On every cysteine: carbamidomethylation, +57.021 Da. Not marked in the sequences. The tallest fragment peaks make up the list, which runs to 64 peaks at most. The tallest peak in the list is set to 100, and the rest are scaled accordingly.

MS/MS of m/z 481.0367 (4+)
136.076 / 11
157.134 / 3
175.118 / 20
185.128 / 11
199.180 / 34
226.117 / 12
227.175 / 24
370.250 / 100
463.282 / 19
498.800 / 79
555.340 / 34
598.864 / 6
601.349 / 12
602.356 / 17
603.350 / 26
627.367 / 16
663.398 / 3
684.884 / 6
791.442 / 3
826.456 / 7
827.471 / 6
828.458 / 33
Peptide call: ILIAAADGSLAADVRPLVR
P(correct): 99%
Molecular formula: C85H149N25O25 | Precursor error: +1.1 ppm | Bonds covered: 11 of 18 | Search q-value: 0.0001 | Observed mass: 1920.118 Da | Residues whose order the peaks leave open: A12-D13, V14-V18
Assignments: {"157.134": "IA-CO internal", "175.118": "y1", "185.128": "IA internal", "199.180": "a2", "227.175": "b2", "370.250": "y6^2", "463.282": "y8^2", "498.800": "y9^2", "555.340": "y10^2", "598.864": "y11^2", "603.350": "y18^3", "627.367": "y12^2", "684.884": "y13^2", "791.442": "y16^2"}

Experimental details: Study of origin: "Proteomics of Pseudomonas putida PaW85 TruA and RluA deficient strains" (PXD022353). Organism: Pseudomonas putida KT2440. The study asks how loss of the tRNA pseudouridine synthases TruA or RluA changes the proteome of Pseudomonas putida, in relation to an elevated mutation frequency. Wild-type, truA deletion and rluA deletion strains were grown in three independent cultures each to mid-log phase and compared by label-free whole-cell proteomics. The sample: strain: PaW85 (KT2440 isogenic); material: whole cells; genotype: truA deletion; medium: M9 glucose + casamino acids; time: mid-log phase. Digestion of the proteins employed trypsin. Acquired on LTQ Orbitrap XL.